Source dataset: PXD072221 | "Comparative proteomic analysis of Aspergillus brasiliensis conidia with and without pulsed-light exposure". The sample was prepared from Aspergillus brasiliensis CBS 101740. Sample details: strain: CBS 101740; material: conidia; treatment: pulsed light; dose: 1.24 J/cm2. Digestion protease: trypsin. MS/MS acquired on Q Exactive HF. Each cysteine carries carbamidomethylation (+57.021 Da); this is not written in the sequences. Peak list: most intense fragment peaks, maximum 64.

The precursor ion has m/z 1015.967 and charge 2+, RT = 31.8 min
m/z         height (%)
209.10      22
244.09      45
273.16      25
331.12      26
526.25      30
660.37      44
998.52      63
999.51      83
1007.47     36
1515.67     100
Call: NESGKPAVEDTDYVDTYK
Confidence: tentative
Measured neutral mass: 2029.919 Da
Fragment annotation:
526.25: y4
1515.67: y13
244.09: b2
331.12: b3
273.16: internal-SGK